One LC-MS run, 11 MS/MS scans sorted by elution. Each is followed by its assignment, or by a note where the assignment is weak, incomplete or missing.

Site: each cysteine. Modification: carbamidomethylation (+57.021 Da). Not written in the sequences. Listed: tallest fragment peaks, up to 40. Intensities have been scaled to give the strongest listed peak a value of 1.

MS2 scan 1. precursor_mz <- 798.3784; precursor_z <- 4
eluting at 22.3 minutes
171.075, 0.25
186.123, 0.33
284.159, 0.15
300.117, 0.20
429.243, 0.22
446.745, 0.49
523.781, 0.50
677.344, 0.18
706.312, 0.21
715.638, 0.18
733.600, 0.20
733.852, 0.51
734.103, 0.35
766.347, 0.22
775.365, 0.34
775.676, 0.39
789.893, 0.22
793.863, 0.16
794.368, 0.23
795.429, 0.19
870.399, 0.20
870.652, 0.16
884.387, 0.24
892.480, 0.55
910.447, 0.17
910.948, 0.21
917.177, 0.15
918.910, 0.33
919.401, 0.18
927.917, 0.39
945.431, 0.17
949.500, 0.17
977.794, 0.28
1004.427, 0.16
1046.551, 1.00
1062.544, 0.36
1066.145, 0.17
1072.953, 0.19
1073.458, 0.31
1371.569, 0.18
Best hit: DGSPGGKGDRGENGSP(ox)GAPGAP(ox)GHPGPP(ox)GPVGPAGK (prob. 30%)
Marked peaks:
171.075	int P(ox)G
186.123	y2-H2O
429.243	y5
446.745	y10(2+)
523.781	y12(2+)
677.344	y15(2+)
715.638	b24(3+)
733.600	y33(4+)
733.852	y33(4+)+i
734.103	y33(4+)+2i
789.893	y18(2+)
793.863	precursor-H2O(4+)
795.429	y9
892.480	y10
910.447	y21(2+)
910.948	y21(2+)+i
919.401	b21(2+)
945.431	y32(3+)
949.500	y11
977.794	y33(3+)
1004.427	b23(2+)
1046.551	y12
1072.953	b24(2+)
1073.458	b24(2+)+i
1371.569	b15

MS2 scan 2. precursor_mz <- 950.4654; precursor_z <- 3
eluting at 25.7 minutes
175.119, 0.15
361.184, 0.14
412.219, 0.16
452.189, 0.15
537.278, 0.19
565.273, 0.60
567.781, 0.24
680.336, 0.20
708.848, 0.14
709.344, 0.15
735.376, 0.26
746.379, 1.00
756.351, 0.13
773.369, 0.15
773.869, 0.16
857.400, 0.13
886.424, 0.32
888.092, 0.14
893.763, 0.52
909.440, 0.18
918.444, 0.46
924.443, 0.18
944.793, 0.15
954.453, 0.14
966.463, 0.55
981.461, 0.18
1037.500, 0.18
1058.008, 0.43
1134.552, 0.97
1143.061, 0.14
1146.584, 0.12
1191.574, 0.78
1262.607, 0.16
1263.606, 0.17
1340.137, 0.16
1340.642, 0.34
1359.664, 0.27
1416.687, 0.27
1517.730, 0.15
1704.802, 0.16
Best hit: GIP(ox)GSHGLP(ox)GP(ox)KGETGPAGP(ox)AGYP(ox)GAKGER (prob. 35%)
Marked peaks:
175.119	y1
361.184	y3
412.219	int P(ox)GP(ox)K
452.189	int P(ox)GSHG
537.278	a6
565.273	b6
567.781	y11(2+)
680.336	y14(2+)
708.848	y15(2+)
709.344	y15(2+)+i
735.376	b8
893.763	y28(3+)
944.793	precursor-NH3(3+)
1058.008	y22(2+)
1134.552	y11
1143.061	y24(2+)
1146.584	b12
1191.574	y12
1262.607	y13
1263.606	y13+i
1340.137	y28(2+)
1340.642	y28(2+)+i
1359.664	y14
1416.687	y15
1517.730	y16

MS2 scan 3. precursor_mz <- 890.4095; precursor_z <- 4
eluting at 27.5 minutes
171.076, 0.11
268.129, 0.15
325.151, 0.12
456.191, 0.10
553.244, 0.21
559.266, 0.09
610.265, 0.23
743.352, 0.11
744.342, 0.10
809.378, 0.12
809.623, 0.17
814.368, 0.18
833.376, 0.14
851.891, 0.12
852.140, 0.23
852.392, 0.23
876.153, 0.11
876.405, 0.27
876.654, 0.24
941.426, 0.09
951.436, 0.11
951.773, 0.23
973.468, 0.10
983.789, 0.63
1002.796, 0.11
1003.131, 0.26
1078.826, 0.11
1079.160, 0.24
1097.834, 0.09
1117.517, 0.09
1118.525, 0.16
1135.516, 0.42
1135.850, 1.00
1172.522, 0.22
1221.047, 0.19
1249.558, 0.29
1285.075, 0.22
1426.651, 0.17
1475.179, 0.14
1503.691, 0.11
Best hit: GPP(ox)GPMGPP(ox)GLAGPP(ox)GESGREGAP(ox)GAEGSP(ox)GRDGSP(ox)GAK (prob. 20%); else GP(ox)PGPMGPP(ox)GLAGPP(ox)GESGREGAP(ox)GAEGSP(ox)GRDGSP(ox)GAK (prob. 20%)
The doubt is over which residue is modified.
Marked peaks (best match):
171.076	int P(ox)G
268.129	b3
325.151	b4
456.191	int P(ox)GPMG
553.244	b6
559.266	y12(2+)
610.265	b7
744.342	y16(2+)
814.368	y26(3+)
833.376	y27(3+)
851.891	y37(4+)
852.140	y37(4+)+i
852.392	y37(4+)+2i
876.153	y38(4+)
876.405	y38(4+)+i
876.654	y38(4+)+2i
951.436	y31(3+)
951.773	y31(3+)+i
973.468	y10
983.789	y32(3+)
1002.796	y33(3+)
1003.131	y33(3+)+i
1078.826	y35(3+)
1079.160	y35(3+)+i
1097.834	y36(3+)
1117.517	y12
1118.525	b13
1135.516	y37(3+)
1135.850	y37(3+)+i
1172.522	y25(2+)
1221.047	y26(2+)
1249.558	y27(2+)
1285.075	y28(2+)
1426.651	y31(2+)
1475.179	y32(2+)
1503.691	y33(2+)

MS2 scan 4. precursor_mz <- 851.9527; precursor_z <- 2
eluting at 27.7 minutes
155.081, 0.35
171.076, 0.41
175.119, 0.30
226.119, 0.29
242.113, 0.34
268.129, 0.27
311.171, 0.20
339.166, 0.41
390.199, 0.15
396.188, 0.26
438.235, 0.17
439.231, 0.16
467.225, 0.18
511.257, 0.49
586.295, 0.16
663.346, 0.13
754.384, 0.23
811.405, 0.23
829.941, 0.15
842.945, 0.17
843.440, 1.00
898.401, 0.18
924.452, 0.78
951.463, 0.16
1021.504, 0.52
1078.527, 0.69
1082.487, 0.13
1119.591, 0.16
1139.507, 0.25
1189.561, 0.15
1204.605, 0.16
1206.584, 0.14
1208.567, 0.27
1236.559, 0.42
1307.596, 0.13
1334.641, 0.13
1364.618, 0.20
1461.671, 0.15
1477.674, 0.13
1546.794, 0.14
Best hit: RGETGPAGPAGPVGPVGAR (prob. 60%)
Marked peaks:
175.119	y1
467.225	b11-H2O(2+)
842.945	precursor-H2O(2+)
843.440	precursor-NH3(2+)
951.463	b11
1204.605	b14
1546.794	y18

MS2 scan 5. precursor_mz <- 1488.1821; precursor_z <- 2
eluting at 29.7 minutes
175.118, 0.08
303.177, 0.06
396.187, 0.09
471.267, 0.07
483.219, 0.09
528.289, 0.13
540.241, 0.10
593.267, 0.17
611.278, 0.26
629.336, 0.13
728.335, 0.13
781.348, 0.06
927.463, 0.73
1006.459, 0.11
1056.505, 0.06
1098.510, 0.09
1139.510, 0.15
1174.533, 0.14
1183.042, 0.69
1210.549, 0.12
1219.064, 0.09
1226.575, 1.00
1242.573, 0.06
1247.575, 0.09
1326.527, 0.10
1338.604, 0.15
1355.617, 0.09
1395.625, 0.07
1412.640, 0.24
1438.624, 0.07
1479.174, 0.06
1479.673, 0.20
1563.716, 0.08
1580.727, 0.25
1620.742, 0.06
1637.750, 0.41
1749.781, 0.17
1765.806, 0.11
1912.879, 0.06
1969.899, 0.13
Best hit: GP(ox)P(ox)GAAGAP(ox)GPQGFQGPAGEP(ox)GEP(ox)GQTGPAGAR (prob. 45%)
Marked peaks:
175.118	y1
303.177	y3
396.187	int P(ox)GPQ
471.267	y5
483.219	b6
528.289	y6
540.241	b7
593.267	b8-H2O
611.278	b8
629.336	y7
781.348	b10
927.463	y10
1006.459	b12
1056.505	y11
1174.533	y25-NH3(2+)
1183.042	y25(2+)
1210.549	b14
1226.575	y13
1338.604	b15
1355.617	y14
1395.625	b16
1412.640	y15
1479.174	precursor-H2O(2+)
1479.673	precursor-NH3(2+)
1563.716	b18
1580.727	y17
1620.742	b19
1637.750	y18
1749.781	b20
1765.806	y19
1912.879	y20
1969.899	y21

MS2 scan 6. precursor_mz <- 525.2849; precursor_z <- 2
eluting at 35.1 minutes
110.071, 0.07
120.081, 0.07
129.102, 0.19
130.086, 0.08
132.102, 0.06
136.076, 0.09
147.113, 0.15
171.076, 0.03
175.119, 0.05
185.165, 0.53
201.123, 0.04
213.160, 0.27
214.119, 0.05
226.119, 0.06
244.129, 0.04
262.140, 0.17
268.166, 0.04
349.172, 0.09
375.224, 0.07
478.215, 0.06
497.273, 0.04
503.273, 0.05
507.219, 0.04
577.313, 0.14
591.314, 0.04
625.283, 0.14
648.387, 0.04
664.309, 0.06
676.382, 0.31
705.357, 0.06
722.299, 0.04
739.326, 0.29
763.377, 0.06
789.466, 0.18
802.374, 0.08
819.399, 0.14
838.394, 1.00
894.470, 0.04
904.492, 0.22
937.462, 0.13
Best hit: KDLYANNVL (prob. 90%)
PTMs: none
Elemental formula: C47H76N12O15
Mass error: -0.1 ppm
Intensity explained: 16%
Backbone bonds with an ion: 5 of 8
Peptide ends: one end was not made by the enzyme
Order taken from the database: K1-D2, L3-A5
Marked peaks:
132.102	y1
136.076	Imm-Y
213.160	y2-H2O
226.119	b2-H2O
244.129	b2
591.314	b5
705.357	b6
802.374	b7-NH3
819.399	b7

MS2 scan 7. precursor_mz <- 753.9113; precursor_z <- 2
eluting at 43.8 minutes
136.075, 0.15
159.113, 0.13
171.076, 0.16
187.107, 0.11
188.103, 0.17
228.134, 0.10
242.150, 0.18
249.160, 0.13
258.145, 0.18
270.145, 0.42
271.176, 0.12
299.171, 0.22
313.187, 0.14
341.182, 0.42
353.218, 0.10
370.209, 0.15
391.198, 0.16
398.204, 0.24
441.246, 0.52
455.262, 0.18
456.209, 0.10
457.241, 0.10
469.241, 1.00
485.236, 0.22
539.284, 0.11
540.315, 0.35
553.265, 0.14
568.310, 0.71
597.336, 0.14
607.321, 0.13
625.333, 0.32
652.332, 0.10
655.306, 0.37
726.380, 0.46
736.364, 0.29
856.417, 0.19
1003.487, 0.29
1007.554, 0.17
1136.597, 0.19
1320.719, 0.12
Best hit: SVALEFLDRESIK (prob. 65%)
Marked peaks:
159.113	a2
187.107	b2
258.145	b3
353.218	b4-H2O
1007.554	y8
1136.597	y9
1320.719	y11

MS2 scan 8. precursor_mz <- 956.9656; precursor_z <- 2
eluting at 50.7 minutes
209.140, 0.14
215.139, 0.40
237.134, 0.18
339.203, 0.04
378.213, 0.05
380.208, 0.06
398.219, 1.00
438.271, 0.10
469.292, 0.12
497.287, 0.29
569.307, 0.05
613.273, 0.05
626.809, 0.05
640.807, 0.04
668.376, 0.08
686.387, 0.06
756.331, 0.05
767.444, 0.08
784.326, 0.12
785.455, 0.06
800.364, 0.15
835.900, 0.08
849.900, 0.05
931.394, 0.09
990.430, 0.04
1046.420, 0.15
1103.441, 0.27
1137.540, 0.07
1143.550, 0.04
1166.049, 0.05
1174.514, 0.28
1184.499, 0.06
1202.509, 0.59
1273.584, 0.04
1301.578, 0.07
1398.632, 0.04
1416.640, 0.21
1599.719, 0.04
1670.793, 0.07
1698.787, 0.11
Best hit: FLHVPDTFEGHFDGVPV (prob. 90%)
PTMs: none
Elemental formula: C91H125N21O25
Mass error: +0.6 ppm
Intensity explained: 54%
Backbone bonds with an ion: 6 of 16
Peptide ends: one end was not made by the enzyme
Order taken from the database: F1-H3, P5-G10, F12-G14, P16-V17
Marked peaks:
209.140	int HV-CO
215.139	y2
237.134	int HV
380.208	b3-H2O
398.219	b3
469.292	a4
497.287	b4
640.807	b11(2+)
800.364	b14(2+)
849.900	b15(2+)
1143.550	b10
1301.578	y12-H2O
1398.632	y13-H2O
1416.640	y13
1599.719	b14
1670.793	a15
1698.787	b15

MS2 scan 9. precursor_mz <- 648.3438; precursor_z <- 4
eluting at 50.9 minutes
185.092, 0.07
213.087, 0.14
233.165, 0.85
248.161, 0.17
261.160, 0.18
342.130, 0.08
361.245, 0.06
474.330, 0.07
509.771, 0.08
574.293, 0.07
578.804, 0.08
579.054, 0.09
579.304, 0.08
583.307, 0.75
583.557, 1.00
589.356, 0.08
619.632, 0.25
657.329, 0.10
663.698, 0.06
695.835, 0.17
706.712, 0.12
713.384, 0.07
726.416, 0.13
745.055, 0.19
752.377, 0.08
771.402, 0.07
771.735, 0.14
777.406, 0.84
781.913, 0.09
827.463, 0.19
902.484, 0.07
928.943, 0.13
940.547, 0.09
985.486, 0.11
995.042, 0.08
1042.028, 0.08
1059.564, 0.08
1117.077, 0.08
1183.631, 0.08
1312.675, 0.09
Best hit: FLPDEGKLQHLENELTHDIITK (prob. 99%)
PTMs: none
Elemental formula: C116H184N30O37
Mass error: +0.9 ppm
Intensity explained: 66%
Backbone bonds with an ion: 16 of 21
Peptide ends: one end was not made by the enzyme
Order taken from the database: F1-L2, G6-K7, L8-Q9, N13-E14, T21-K22
Marked peaks:
185.092	int PD-CO
213.087	int PD
233.165	a2
248.161	y2
261.160	b2
342.130	int PDE
361.245	y3
474.330	y4
583.307	b10(2+)
589.356	y5
663.698	y17(3+)
706.712	y18(3+)
713.384	y12(2+)
726.416	y6
745.055	y19(3+)
752.377	b13-H2O(2+)
777.406	y20(3+)
781.913	y13(2+)
827.463	y7
902.484	y15(2+)
940.547	y8
995.042	y17(2+)
1059.564	y18(2+)
1117.077	y19(2+)
1183.631	y10
1312.675	y11

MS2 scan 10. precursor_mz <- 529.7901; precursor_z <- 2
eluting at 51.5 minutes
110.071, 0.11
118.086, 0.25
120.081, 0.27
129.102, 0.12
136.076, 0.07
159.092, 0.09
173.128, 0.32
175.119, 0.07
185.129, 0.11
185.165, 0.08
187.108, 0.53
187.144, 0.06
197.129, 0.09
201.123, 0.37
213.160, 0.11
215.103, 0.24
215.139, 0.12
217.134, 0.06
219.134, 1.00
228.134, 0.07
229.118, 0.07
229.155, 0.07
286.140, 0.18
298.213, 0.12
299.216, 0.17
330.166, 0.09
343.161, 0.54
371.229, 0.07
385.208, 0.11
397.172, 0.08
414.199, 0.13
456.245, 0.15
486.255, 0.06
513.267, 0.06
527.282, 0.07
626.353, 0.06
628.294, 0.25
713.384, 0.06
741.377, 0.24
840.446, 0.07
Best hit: DVQIGDIVTV (prob. 99%)
PTMs: none
Elemental formula: C46H79N11O17
Mass error: +0.1 ppm
Intensity explained: 67%
Backbone bonds with an ion: 8 of 9
Peptide ends: one end was not made by the enzyme
Order taken from the database: D1-V2
Marked peaks:
118.086	y1
185.165	int IV-CO
187.108	a2
201.123	y2-H2O
213.160	int IV
215.103	b2
219.134	y2
228.134	int VQ
229.118	int DI
286.140	int IGD
343.161	b3
385.208	int GDIV
414.199	int QIGD
456.245	b4
513.267	b5
628.294	b6
713.384	a7
741.377	b7
840.446	b8

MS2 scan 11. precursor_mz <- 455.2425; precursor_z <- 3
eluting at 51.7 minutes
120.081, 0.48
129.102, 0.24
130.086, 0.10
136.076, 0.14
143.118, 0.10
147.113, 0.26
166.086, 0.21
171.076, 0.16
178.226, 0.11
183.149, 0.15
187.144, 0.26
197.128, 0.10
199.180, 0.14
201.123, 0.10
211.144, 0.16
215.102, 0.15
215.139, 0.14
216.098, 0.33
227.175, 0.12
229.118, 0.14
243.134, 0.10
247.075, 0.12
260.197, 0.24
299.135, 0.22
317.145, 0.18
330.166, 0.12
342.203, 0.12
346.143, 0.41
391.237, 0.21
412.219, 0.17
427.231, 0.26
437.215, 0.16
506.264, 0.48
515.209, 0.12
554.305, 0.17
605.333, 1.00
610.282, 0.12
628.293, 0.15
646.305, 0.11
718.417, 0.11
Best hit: SQTIDTIVDMIK (prob. 99%)
PTMs: none
Elemental formula: C58H102N14O21S
Mass error: -0.6 ppm
Intensity explained: 66%
Backbone bonds with an ion: 8 of 11
Peptide ends: one end was not made by the enzyme
Order taken from the database: S1-Q2, I4-T6
Marked peaks:
129.102	y1-H2O
130.086	y1-NH3
147.113	y1
187.144	int TI-CO
197.128	int TI-H2O
201.123	int ID-CO
215.102	int VD
215.139	int TI
216.098	b2
229.118	int ID
247.075	int DM
260.197	y2
299.135	b3-H2O
317.145	b3
330.166	int TID
346.143	int VDM
391.237	y3
412.219	b4-H2O
506.264	y4
605.333	y5
628.293	b6-H2O
646.305	b6
718.417	y6

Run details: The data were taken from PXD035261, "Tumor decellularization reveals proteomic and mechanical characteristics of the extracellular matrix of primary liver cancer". The biological material was derived from Homo sapiens. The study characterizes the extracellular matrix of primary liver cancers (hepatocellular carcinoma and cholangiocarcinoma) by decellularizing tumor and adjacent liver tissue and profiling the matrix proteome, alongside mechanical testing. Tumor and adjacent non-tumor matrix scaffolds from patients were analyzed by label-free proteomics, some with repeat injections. The peptides result from digestion with trypsin. The measurements used Orbitrap Fusion Lumos as the mass spectrometer and HCD for fragmentation.